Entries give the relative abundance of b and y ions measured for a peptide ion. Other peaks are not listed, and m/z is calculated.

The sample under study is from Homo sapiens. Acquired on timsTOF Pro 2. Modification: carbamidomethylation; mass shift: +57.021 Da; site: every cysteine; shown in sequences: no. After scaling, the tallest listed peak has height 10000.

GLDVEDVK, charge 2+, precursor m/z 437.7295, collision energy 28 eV
246.181=4822 y2+
361.208=5981 y3+
490.251=8306 y4+
514.251=3972 b5+
589.319=6787 y5+
704.346=10000 y6+

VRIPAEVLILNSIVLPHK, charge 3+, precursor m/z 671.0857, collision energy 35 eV
284.172=8262 y2+
381.224=5693 y3+
383.235=8130 b7++
439.777=8174 b8++
494.309=4043 y4+
496.319=10000 b9++
510.814=9653 y9++
537.351=4565 b5+
552.861=391 b10++
567.356=5132 y10++
593.377=4871 y5+
653.398=5303 b12++
666.393=5088 b6+
706.461=4478 y6+
765.462=5044 b7+
793.493=4695 y7+
816.016=6133 b15++
878.540=7393 y16++
878.546=8042 b8+
907.536=3086 y8+
991.630=5654 b9+
1020.620=3262 y9+
1104.714=2305 b10+
1133.704=4304 y10+
1218.757=4043 b11+

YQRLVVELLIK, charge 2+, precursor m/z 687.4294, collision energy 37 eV
260.197=10000 y2+
373.281=9136 y3+
660.383=7246 b5+
714.476=7954 y6+
888.494=9292 b7+
1001.578=7793 b8+
1114.662=9053 b9+
1227.746=3779 b10+